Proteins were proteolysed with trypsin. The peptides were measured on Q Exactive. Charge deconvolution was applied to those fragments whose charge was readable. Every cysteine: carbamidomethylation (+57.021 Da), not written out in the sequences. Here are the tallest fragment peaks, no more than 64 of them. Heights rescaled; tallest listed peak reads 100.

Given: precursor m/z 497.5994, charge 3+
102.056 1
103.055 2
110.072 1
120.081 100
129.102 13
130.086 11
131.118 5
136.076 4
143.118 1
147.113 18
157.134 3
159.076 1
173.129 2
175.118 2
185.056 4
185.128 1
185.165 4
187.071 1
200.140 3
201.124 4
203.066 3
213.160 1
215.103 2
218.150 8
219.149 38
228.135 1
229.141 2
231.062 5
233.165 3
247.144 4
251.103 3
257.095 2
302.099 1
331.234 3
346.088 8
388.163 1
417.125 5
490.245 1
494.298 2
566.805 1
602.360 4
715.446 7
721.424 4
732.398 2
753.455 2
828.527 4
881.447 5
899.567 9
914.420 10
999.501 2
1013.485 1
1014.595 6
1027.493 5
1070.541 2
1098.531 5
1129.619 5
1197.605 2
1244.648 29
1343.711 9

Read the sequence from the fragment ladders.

With m/z 497.5994 and charge 3+, the precursor has a neutral mass of 1489.776 Da.

y series (read from the C-terminus; start 19.018, water plus a proton):
y1 147.113: +128.095 = K
y2 218.150: +71.037 = A
y3 331.234: +113.084 = L/I
y5 602.360: +271.126 = perhaps D + R (order unknown)
y6 715.446: +113.086 = L/I
y7 828.527: +113.081 = L/I
y8 899.567: +71.040 = A
y9 1014.595: +115.028 = D
y10 1129.619: +115.024 = D
y11 1244.648: +115.029 = D
y12 1343.711: +99.063 = V
From the final y ion to the whole peptide (MH+): 147.07 = F

Result: FVDDDALL[271.126]LAK, incomplete where a mass is shown. Leu and Ile weigh the same, so both are written L.

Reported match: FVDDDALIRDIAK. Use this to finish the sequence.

- RD: calculated 271.128, observed 271.126
Its calculated mass is 1489.778 Da, and the precursor gives 1489.776.

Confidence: firm, 99%
Ions assigned: y1 (147.113), y2 (218.150), y3 (331.234), y5 (602.360), y6 (715.446), y7 (828.527), y8 (899.567), y9 (1014.595), y10 (1129.619), y11 (1244.648), y12 (1343.711), b2 (247.144), y1-H2O (129.102), y1-NH3 (130.086), y2-H2O (200.140), y2-NH3 (201.124), a2 (219.149), int(AL-CO) (157.134), int(DA-CO) (159.076), int(AL) (185.128), int(DA) (187.071), int(DD-CO) (203.066), int(VD) (215.103), int(DD) (231.062), int(DDA) (302.099), int(DDD) (346.088), int(DDDA) (417.125), imm F (120.081)